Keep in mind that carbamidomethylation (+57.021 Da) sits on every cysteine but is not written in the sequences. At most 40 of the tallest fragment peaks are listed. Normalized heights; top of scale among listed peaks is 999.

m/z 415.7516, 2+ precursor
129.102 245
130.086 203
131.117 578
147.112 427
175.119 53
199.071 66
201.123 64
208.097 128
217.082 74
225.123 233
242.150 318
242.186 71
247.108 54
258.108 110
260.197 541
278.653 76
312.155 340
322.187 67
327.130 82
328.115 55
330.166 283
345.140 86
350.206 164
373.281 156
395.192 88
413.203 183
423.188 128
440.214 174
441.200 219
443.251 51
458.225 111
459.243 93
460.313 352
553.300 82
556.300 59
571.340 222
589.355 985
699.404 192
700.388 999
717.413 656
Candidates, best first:
1) LQESLLK [fairly high]
Formula: C37H67N9O12
Calculated monoisotopic mass: 829.4909 Da
Error: -2.7 ppm
Matched intensity: 83%
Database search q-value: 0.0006
Observed mass: 829.489 Da
Residues the ladder does not order: none
Fragment annotation:
ion	m/z
y(1)+	147.11
y(2)+	260.20
y(3)+	373.28
y(4)+	460.31
y(5)+	589.36
y(6)+	717.41
b(2)+	242.15
b(4)+	458.23
y(1)-H2O+	129.10
y(1)-NH3+	130.09
y(2)-H2O+	242.19
y(5)-H2O+	571.34
y(6)-H2O+	699.40
y(6)-NH3+	700.39
y(6)-H2O++	350.21
b(2)-NH3+	225.12
b(4)-H2O+	440.21
b(4)-NH3+	441.20
b(5)-H2O+	553.30
internal ES-H2O	199.07
internal SL	201.12
internal ES	217.08
internal QE	258.11
internal ESL-H2O	312.16
internal QES-H2O	327.13
internal ESL	330.17
internal QES	345.14
internal ESLL	443.25

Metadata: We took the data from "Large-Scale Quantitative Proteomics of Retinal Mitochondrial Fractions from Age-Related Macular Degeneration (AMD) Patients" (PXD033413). In terms of species, the sample is from Homo sapiens. The sample: material: retinal pigment epithelium, organelle-enriched fraction; clinical group: early AMD (Minnesota Grading System stage 2). Protease used: trypsin. Acquisition instrument: Orbitrap Fusion Lumos.